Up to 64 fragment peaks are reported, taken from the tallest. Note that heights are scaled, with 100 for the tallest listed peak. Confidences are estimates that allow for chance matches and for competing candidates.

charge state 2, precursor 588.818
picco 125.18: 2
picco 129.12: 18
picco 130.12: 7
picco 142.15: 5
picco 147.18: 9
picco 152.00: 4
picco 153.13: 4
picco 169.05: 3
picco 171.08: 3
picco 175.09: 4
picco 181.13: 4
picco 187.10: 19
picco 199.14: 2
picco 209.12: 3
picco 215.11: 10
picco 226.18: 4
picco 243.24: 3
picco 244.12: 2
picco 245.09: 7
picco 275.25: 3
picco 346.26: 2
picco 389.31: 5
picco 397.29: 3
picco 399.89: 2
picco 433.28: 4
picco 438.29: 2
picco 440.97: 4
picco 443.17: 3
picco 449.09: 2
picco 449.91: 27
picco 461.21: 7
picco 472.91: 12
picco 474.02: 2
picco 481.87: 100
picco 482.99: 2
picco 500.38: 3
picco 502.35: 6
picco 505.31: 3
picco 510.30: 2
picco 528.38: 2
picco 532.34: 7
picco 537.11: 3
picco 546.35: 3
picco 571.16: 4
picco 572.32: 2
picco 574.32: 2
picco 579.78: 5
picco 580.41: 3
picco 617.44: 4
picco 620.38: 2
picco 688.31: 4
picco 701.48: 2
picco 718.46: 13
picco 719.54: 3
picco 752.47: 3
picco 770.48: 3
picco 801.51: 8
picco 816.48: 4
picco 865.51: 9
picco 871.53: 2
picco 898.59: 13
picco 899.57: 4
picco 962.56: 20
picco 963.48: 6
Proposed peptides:
- LTPM(+15.99)TDINKK [99%]
Modified residues: oxidation on M4; Calculated monoisotopic mass: 1175.6220 Da; Backbone bonds with an ion: 8 of 9; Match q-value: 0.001; Source protein: Flagellar biosynthesis protein FlhA (flhA, P57335); Neutral mass: 1175.621 Da; Stretches of unproven order: L1-T2
Fragment annotation:
picco 125.18: 2 [?]
picco 129.12: 18 [y1-H2O+]
picco 130.12: 7 [?]
picco 142.15: 5 [?]
picco 147.18: 9 [y1+]
picco 152.00: 4 [?]
picco 153.13: 4 [?]
picco 169.05: 3 [?]
picco 171.08: 3 [?]
picco 175.09: 4 [?]
picco 181.13: 4 [?]
picco 187.10: 19 [a2+]
picco 199.14: 2 [?]
picco 209.12: 3 [?]
picco 215.11: 10 [b2+]
picco 226.18: 4 [?]
picco 243.24: 3 [?]
picco 244.12: 2 [?]
picco 245.09: 7 [?]
picco 275.25: 3 [y2+]
picco 346.26: 2 [?]
picco 389.31: 5 [y3+]
picco 397.29: 3 [?]
picco 399.89: 2 [?]
picco 433.28: 4 [y7++]
picco 438.29: 2 [?]
picco 440.97: 4 [?]
picco 443.17: 3 [?]
picco 449.09: 2 [?]
picco 449.91: 27 [?]
picco 461.21: 7 [?]
picco 472.91: 12 [y8-H2O++]
picco 474.02: 2 [?]
picco 481.87: 100 [y8++]
picco 482.99: 2 [?]
picco 500.38: 3 [?]
picco 502.35: 6 [y4+]
picco 505.31: 3 [?]
picco 510.30: 2 [?]
picco 528.38: 2 [?]
picco 532.34: 7 [?]
picco 537.11: 3 [?]
picco 546.35: 3 [?]
picco 571.16: 4 [?]
picco 572.32: 2 [?]
picco 574.32: 2 [?]
picco 579.78: 5 [?]
picco 580.41: 3 [?]
picco 617.44: 4 [y5+]
picco 620.38: 2 [?]
picco 688.31: 4 [?]
picco 701.48: 2 [y6-NH3+]
picco 718.46: 13 [y6+]
picco 719.54: 3 [y6+ M+1]
picco 752.47: 3 [?]
picco 770.48: 3 [b7-H2O+]
picco 801.51: 8 [?]
picco 816.48: 4 [?]
picco 865.51: 9 [y7+]
picco 871.53: 2 [?]
picco 898.59: 13 [?]
picco 899.57: 4 [?]
picco 962.56: 20 [y8+]
picco 963.48: 6 [y8+ M+1]

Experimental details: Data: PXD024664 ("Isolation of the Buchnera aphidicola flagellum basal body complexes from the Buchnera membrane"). The sample was obtained from Buchnera aphidicola str. APS (Acyrthosiphon pisum). Experimental condition: strain: APS (symbiont of Acyrthosiphon pisum); material: Buchnera cells isolated from pea aphids; host: Acyrthosiphon pisum line LSR1, 4th instar. Protease: trypsin. Analysis was carried out on Orbitrap Fusion. Low-resolution MS/MS; allow 0.5 m/z on fragment masses.